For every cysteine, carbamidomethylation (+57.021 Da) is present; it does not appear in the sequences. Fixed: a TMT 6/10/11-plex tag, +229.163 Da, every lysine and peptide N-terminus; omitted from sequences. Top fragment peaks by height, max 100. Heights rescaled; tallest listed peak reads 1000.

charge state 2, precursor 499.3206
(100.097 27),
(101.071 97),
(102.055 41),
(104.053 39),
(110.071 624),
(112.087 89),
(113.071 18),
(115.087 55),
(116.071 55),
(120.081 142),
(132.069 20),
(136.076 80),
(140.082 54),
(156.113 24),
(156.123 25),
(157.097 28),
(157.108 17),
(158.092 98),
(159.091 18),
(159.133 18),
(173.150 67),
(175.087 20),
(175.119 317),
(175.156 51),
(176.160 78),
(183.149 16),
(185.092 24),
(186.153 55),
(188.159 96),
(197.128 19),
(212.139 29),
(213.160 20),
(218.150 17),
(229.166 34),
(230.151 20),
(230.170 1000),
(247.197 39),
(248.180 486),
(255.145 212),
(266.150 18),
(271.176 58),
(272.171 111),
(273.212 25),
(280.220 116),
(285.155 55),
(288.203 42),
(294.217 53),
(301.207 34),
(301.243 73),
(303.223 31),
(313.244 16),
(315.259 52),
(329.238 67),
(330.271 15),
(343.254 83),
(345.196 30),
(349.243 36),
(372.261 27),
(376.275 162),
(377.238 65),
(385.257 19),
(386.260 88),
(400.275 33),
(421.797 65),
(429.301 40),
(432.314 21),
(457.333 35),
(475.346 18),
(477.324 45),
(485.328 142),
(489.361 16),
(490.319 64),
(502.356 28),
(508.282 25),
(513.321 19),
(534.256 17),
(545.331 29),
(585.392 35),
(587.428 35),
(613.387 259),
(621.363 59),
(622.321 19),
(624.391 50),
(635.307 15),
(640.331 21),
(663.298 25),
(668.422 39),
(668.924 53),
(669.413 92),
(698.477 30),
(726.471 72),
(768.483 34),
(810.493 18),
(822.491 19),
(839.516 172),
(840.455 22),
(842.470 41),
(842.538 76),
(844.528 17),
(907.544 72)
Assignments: 101.071 -> imm(Q), 112.087 -> imm(R-NH3), 157.108 -> y(1)-H2O, 158.092 -> y(1)-NH3, 175.119 -> y(1), 230.170 -> intact tag, 255.145 -> y(2)-NH3, 272.171 -> y(2), 285.155 -> int GVQ, 301.243 -> a(1), 329.238 -> b(1), 385.257 -> y(3), 386.260 -> b(2), 457.333 -> a(3), 485.328 -> b(3), 490.319 -> parent-H2O++, 585.392 -> a(4), 613.387 -> b(4), 698.477 -> a(5), 726.471 -> b(5)
Ranked matches:
#1 VGVQIPR | 0.95
Mods: only the fixed ones
Chemical formula: C42[13C]4H81N12[15N]O11
Mass error: -1.7 ppm
Intensity explained: 39%
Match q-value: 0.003
Organism: Oreochromis niloticus
Residues the ladder does not order: none

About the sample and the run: Organism: Oreochromis niloticus niloticus. Recorded for this sample: fraction: 10. Digestion of the proteins employed trypsin. Instrument: Q Exactive (fragmentation by HCD).